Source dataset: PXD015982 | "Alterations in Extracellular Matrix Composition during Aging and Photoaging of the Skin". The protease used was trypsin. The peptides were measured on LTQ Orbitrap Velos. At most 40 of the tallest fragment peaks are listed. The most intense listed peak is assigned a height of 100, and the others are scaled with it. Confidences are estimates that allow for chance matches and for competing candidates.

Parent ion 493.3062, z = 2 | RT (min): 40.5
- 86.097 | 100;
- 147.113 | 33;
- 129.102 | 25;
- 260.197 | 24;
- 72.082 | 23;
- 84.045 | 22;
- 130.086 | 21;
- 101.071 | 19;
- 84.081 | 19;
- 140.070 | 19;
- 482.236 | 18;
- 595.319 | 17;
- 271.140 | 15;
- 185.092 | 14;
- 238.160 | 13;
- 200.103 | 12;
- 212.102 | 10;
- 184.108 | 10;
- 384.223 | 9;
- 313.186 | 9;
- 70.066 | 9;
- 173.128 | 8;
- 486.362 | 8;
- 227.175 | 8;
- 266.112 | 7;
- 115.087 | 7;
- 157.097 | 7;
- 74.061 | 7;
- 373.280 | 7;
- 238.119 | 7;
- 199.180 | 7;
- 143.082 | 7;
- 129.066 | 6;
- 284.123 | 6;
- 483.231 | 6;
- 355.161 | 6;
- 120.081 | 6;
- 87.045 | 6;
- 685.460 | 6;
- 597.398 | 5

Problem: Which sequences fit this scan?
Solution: QTAAQLILK
Estimated confidence: confident, 99%
Runners-up: none found

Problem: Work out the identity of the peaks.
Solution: 74.06 immonium T, 84.05 immonium Q-NH3, 84.08 immonium K-NH3, 86.10 immonium L/I, 101.07 a(1), 115.09 internal-AA-CO, 129.10 y(1)-H2O, 130.09 y(1)-NH3, 143.08 internal-AA, 147.11 y(1), 199.18 internal-LI-CO, 200.10 internal-AQ, 212.10 b(2)-H2O, 227.18 internal-LI, 260.20 y(2), 271.14 internal-AAQ, 284.12 b(3)-NH3, 313.19 internal-AQL, 355.16 b(4)-NH3, 373.28 y(3), 384.22 internal-AAQL, 482.24 b(5)-H2O, 486.36 y(4), 595.32 b(6)-H2O, 597.40 y(5)-NH3, 685.46 y(6)

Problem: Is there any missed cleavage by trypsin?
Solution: None present.

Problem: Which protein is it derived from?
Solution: Core histone macro-H2A.1 (MACROH2A1, O75367), residues 321 to 329.

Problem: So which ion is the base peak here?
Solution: m/z 86.097 is immonium L/I: the immonium ion of leucine or isoleucine.

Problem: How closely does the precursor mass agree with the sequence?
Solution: Theoretical m/z 493.3057; mass error +1.1 ppm.